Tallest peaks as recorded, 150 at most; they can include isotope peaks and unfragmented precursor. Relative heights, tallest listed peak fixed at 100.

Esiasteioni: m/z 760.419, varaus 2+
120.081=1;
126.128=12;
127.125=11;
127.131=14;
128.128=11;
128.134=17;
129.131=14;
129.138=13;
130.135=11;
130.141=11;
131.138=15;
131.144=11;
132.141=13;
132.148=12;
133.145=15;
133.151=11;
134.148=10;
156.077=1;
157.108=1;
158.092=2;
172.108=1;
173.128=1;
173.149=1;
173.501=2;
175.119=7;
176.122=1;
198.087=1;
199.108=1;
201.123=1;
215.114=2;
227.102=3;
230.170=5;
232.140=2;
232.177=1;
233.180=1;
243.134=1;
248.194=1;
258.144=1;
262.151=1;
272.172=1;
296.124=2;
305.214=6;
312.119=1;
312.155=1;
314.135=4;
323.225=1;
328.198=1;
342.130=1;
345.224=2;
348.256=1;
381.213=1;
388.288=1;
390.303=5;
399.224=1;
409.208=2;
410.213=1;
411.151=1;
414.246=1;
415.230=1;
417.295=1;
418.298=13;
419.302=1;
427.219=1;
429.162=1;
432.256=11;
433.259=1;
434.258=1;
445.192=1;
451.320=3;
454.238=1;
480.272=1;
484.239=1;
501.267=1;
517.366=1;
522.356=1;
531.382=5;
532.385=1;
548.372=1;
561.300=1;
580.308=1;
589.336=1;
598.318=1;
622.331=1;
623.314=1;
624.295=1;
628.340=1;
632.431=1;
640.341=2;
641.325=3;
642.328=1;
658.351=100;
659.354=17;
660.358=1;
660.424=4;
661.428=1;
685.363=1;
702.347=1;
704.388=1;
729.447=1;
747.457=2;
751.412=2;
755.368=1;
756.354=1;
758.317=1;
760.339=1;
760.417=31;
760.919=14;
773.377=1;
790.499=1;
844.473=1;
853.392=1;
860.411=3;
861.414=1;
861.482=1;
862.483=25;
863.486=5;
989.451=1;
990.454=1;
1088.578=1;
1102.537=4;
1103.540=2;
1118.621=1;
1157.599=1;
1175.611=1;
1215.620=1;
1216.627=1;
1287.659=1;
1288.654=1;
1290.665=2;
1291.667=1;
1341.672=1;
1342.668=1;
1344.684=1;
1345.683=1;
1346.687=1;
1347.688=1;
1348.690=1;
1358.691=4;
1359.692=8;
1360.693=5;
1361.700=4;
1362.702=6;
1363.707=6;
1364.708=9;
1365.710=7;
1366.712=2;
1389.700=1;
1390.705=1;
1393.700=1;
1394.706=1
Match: [+304.2071]-LLESDPESIGR [secure]
Modified residues: a TMTpro tag on the N-terminus
Molecular formula: C59[13C]7H111N15[15N]2O23
Theoretical neutral mass: 1518.8214 Da
Backbone bonds with an ion: 10 of 10
Peak identities:
126.128: reporter
127.125: reporter
127.131: reporter
128.128: reporter
128.134: reporter
129.131: reporter
129.138: reporter
130.135: reporter
130.141: reporter
131.138: reporter
131.144: reporter
132.141: reporter
132.148: reporter
133.145: reporter
133.151: reporter
134.148: reporter
157.108: y1-H2O
158.092: y1-NH3
173.128: SI-CO internal
175.119: y1
176.122: y1 13C
199.108: PE-CO internal
201.123: SI internal
215.114: y2-NH3
227.102: PE internal
232.140: y2
243.134: LE internal
258.144: SIG internal
296.124: PES-H2O internal
305.214: whole tag
314.135: PES internal
328.198: y3-NH3
342.130: DPE internal
345.224: y3
390.303: a1
414.246: y4-H2O
415.230: y4-NH3
418.298: b1
419.302: b1 13C
427.219: PESI internal
429.162: ESDP internal
432.256: y4
433.259: y4 13C
445.192: LESD internal
484.239: PESIG internal
531.382: b2
532.385: b2 13C
561.300: y5
632.431: a3
640.341: y6-H2O
641.325: y6-NH3
642.328: y6-NH3 13C
658.351: y6
659.354: y6 13C
660.358: y6 13C2
660.424: b3
661.428: b3 13C
729.447: b4-H2O
747.457: b4
751.412: precursor-H2O^2+
755.368: y7-H2O
756.354: y7-NH3
760.417: precursor^2+
760.919: precursor^2+ 13C
773.377: y7
844.473: b5-H2O
860.411: y8
861.414: y8 13C
862.483: b5
863.486: b5 13C
989.451: y9
990.454: y9 13C
1088.578: b7
1102.537: y10
1103.540: y10 13C
1157.599: b8-H2O
1175.611: b8

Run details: The material is from Rattus norvegicus. Conditions of this sample: material: whole brain. Proteolysis was carried out with trypsin. Peptides were fragmented with HCD and the spectra were recorded on Orbitrap Fusion.